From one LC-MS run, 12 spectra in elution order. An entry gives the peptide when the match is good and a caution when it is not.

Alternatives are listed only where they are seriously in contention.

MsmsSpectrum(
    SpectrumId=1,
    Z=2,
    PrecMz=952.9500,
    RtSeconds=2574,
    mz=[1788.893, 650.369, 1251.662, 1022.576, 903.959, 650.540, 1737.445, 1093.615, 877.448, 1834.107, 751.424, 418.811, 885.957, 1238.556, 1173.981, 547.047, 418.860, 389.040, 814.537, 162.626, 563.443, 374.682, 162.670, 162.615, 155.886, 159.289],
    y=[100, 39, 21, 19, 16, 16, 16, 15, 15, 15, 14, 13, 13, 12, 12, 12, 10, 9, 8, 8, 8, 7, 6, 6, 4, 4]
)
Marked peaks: {"y5": 650.369, "y6": 751.424, "prec-H3PO4 2+": 903.959, "y9": 1022.576, "y10": 1093.615, "y12": 1251.662}
Ranking:
1. QAS[Phospho]TDAGTAGTLTPQHIR, probability 0.45
2. QAST[Phospho]DAGTAGTLTPQHIR, probability 0.45
Same sequence; the site is what is uncertain.

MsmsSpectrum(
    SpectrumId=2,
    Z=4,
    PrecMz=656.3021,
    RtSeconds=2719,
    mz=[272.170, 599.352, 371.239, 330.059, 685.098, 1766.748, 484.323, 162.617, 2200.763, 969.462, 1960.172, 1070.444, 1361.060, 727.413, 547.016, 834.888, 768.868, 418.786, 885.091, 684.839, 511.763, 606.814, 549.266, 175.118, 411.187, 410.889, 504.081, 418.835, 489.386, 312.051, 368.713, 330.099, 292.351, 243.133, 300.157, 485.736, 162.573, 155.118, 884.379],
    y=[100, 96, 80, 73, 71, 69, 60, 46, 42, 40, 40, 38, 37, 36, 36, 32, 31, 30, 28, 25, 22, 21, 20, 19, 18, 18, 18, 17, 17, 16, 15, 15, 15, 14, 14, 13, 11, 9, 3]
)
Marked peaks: {"y1": 175.118, "y2": 272.170, "int ADL": 300.157, "y3": 371.239, "y4": 484.323, "b9 2+": 511.763, "y5": 599.352, "y7": 727.413, "b15-H3PO4 2+": 834.888, "b15": 1766.748}
Ranking:
1. STHAPTRRDST[Phospho]PYTDEGADLVPR, probability 0.30
2. S[Phospho]THAPTRRDSTPYTDEGADLVPR, probability 0.25
3. STHAPTRRDS[Phospho]TPYTDEGADLVPR, probability 0.15
4. ST[Phospho]HAPTRRDSTPYTDEGADLVPR, probability 0.10
Same sequence; the site is what is uncertain.

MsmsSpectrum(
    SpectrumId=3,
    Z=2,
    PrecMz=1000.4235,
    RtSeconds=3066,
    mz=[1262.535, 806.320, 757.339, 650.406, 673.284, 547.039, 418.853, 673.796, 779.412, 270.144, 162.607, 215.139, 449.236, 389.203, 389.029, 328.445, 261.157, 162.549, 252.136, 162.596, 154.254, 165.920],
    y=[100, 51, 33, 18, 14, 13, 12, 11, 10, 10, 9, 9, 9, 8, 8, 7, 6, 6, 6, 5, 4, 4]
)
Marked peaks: {"int IT": 215.139, "y2": 261.157, "b3-H2O": 270.144, "b4": 389.203, "y4": 449.236, "y12-H3PO4 2+": 673.284, "y14-H3PO4 2+": 757.339, "y14 2+": 806.320, "y11": 1262.535}
Ranking:
1. SSITPAT[Phospho]PDDEEVETSNK, probability 0.90
Error: +0.9 ppm

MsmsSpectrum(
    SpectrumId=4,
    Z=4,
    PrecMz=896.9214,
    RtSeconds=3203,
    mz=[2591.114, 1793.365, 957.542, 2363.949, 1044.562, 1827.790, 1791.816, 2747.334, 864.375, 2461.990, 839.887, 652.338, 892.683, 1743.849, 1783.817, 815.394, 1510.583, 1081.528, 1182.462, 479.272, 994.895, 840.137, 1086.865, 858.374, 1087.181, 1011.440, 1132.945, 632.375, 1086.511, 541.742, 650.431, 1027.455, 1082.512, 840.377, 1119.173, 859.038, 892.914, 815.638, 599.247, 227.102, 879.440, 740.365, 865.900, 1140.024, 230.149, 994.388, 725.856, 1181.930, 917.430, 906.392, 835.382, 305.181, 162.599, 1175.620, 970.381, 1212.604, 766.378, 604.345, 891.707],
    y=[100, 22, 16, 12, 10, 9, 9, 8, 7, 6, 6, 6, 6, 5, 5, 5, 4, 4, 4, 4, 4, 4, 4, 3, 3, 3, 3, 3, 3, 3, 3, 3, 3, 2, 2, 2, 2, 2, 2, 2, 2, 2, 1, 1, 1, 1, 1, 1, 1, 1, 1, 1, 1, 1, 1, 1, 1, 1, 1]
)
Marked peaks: {"b2": 230.149, "y3": 305.181, "y9 2+": 479.272, "y6": 632.375, "b8-H3PO4": 740.365, "y14 2+": 766.378, "y16 2+": 879.440, "prec-NH3 4+": 892.683, "y9": 957.542, "b20 2+": 1027.455, "y10": 1044.562, "y32 3+": 1119.173, "b22-NH3 2+": 1140.024, "y11": 1175.620, "b18": 1827.790, "y26": 2747.334}
Ranking:
1. KTPEGSAS[Phospho]PVQGQHGATNPELENMSPLDKAQSAK, probability 0.60
2. KTPEGS[Phospho]ASPVQGQHGATNPELENMSPLDKAQSAK, probability 0.20
Same sequence; the site is what is uncertain.

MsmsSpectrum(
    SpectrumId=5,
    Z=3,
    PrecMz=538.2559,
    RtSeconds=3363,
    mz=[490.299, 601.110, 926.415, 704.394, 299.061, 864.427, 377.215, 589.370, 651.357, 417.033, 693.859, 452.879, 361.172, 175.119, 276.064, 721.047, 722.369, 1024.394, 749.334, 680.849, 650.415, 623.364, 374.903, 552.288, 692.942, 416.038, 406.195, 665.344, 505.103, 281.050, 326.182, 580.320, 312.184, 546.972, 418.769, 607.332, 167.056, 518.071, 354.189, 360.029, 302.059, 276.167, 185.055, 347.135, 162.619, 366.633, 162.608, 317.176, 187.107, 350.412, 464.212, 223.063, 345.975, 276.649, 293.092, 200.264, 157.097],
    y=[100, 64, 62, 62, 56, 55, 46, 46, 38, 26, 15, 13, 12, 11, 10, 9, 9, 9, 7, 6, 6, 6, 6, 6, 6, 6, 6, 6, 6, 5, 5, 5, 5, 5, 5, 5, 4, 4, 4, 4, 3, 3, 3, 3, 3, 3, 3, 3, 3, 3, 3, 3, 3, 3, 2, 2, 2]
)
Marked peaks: {"y1": 175.119, "int C[Carbamidomethyl]D": 276.064, "y2": 276.167, "b6-H3PO4 2+": 276.649, "b7-H3PO4 2+": 326.182, "b4-H3PO4": 354.189, "y3": 377.215, "b8-H3PO4 2+": 406.195, "y4": 490.299, "b6-H3PO4": 552.288, "y5": 589.370, "b7-H3PO4": 651.357, "y12-H3PO4 2+": 693.859, "y6": 704.394, "y13-H3PO4 2+": 722.369, "b7": 749.334, "y7": 864.427, "b9-H3PO4": 926.415, "b9": 1024.394}
Ranking:
1. AGS[Phospho]RPTVC[Carbamidomethyl]DVITTR, probability 0.85
2. AGSRPT[Phospho]VC[Carbamidomethyl]DVITTR, probability 0.15
Same sequence; the site is what is uncertain.
Error: +1.2 ppm

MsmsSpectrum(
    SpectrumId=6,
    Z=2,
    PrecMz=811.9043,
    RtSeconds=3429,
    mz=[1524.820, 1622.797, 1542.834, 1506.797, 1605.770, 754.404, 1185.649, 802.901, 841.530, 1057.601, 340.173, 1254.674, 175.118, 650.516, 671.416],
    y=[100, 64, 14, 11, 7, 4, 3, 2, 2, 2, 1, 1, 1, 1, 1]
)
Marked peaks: {"y1": 175.118, "b3-H3PO4": 340.173, "y6": 671.416, "prec-H2O 2+": 802.901, "y8": 841.530, "y10": 1057.601, "y11": 1185.649, "y12-H3PO4": 1254.674, "prec": 1622.797}
Ranking:
1. RNS[Phospho]QSEAVALQAIR, probability 0.90
Error: +0.2 ppm

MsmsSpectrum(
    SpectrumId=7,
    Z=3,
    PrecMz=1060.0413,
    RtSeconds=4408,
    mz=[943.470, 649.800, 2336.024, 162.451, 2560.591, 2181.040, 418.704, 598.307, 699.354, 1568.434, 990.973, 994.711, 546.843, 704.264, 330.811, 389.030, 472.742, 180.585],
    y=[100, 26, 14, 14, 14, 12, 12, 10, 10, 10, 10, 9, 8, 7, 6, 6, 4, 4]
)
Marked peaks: no ion series assigned
Ranking: no confident match

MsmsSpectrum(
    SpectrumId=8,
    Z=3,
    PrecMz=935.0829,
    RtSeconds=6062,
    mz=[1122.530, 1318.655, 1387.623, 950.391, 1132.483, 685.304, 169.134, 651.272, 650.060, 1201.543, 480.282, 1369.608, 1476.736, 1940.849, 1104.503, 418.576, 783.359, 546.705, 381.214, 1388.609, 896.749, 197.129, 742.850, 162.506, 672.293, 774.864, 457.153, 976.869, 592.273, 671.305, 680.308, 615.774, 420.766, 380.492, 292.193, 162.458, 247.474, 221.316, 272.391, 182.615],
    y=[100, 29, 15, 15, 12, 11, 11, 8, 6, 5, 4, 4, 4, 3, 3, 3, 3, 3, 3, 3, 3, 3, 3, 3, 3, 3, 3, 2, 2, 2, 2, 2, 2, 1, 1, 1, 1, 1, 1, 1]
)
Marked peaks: {"int PV-CO": 169.134, "int PV": 197.129, "y3": 381.214, "y4": 480.282, "b5": 651.272, "b8": 950.391, "y10": 1122.530, "b10-H3PO4": 1132.483, "y12": 1318.655, "b13-H3PO4": 1387.623, "y14": 1476.736}
Ranking:
1. SYRDEPSDLS[Phospho]PGTPVPDEDSVVFSK, probability 0.85
Error: -0.2 ppm

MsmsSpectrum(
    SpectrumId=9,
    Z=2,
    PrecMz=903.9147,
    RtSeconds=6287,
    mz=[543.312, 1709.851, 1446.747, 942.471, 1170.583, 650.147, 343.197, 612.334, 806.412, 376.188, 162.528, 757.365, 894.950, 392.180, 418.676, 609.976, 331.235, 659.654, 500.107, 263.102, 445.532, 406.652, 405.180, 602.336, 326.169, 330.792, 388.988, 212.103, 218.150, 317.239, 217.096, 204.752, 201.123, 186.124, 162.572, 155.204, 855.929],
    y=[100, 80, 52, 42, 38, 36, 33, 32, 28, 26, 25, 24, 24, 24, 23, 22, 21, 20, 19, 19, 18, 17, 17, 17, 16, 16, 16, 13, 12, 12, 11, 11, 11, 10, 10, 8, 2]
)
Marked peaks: {"y2-NH3": 201.123, "y2": 218.150, "b2": 263.102, "int PDL": 326.169, "y3": 331.235, "b3": 376.188, "int DIY": 392.180, "y5": 543.312, "y6-H3PO4": 612.334, "y13-H3PO4": 1446.747}
Ranking:
1. FDIYDIDSKS[Phospho]PDLAK, probability 0.90
2. FDIYDIDS[Phospho]KSPDLAK, probability 0.10
Same sequence; the site is what is uncertain.
Error: +1.3 ppm

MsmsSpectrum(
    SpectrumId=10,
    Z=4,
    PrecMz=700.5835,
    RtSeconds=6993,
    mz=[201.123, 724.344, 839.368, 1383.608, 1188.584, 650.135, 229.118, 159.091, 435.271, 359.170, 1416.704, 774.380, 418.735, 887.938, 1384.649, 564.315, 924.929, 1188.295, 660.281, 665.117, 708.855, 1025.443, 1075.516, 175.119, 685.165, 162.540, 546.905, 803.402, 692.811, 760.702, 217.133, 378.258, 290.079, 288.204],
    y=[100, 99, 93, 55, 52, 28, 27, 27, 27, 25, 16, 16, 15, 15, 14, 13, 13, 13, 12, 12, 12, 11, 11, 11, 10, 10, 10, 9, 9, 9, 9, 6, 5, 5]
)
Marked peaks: {"immonium W": 159.091, "y1": 175.119, "a2": 201.123, "b2": 229.118, "y2": 288.204, "int C[Carbamidomethyl]E": 290.079, "int PFN": 359.170, "y3": 435.271, "y4": 564.315, "int PFNWD": 660.281, "b12 2+": 708.855, "y5": 724.344, "y6": 839.368, "b15 2+": 887.938, "y7": 1025.443, "y10": 1383.608, "b12": 1416.704}
Ranking:
1. DIFSQTTVHHHIPFNWDC[Carbamidomethyl]EFIR, probability 0.90
Error: +0.9 ppm

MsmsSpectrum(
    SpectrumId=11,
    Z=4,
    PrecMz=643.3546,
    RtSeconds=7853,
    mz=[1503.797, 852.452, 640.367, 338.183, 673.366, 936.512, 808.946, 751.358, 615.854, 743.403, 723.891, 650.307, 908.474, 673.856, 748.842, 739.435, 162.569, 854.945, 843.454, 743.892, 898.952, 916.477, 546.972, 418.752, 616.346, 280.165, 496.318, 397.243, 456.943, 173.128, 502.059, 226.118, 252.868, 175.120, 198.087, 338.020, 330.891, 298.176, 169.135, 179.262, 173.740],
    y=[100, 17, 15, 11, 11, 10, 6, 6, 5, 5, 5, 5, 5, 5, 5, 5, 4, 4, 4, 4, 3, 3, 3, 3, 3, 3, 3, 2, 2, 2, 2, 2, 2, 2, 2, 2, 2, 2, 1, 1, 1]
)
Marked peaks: {"y1": 175.120, "b2-H2O": 226.118, "int PVT-H2O": 280.165, "int PVT": 298.176, "y2": 338.183, "int PVTV": 397.243, "int PVTVV": 496.318, "y10 2+": 615.854, "b6": 640.367, "y11 2+": 673.366, "y12 2+": 723.891, "b7": 739.435, "y13-H2O 2+": 743.403, "y13-NH3 2+": 743.892, "y14 2+": 808.946, "y15-H2O 2+": 843.454, "y15 2+": 852.452, "y16 2+": 916.477, "b9-H2O": 936.512, "y13": 1503.797}
Ranking:
1. DKPVTVVQSIGTDIIGNLRPEYR, probability 0.90
Error: +1.1 ppm

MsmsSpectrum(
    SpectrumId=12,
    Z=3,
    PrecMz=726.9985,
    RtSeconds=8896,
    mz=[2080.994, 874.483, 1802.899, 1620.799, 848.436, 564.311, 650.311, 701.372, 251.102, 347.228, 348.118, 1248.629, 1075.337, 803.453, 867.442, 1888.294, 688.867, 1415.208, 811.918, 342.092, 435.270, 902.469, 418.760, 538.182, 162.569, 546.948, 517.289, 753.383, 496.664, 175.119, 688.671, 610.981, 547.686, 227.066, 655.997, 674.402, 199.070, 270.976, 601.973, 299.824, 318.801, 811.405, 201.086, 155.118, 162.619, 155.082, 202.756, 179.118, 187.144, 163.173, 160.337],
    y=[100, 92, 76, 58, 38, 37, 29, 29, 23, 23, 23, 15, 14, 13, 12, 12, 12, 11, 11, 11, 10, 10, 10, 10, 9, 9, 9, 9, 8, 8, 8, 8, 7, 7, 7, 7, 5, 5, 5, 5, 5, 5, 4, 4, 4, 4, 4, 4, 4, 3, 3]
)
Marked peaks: {"y1": 175.119, "a2": 251.102, "b3-H3PO4": 348.118, "y3": 435.270, "y4": 564.311, "y11 2+": 688.867, "y5": 701.372, "y12 2+": 753.383, "y6": 848.436, "y14 2+": 867.442, "y10": 1248.629, "y13": 1620.799, "y15-H3PO4": 1802.899}
Ranking:
1. DYS[Phospho]IDEKTDALFHEFLR, probability 0.98
Error: +3.0 ppm

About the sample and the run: Organism of origin: Carassius carassius. Conditions of this sample: material: brain; extract: phosphopeptides (TiO2 enrichment). Protease for the digest: trypsin. Acquisition was done on Q Exactive.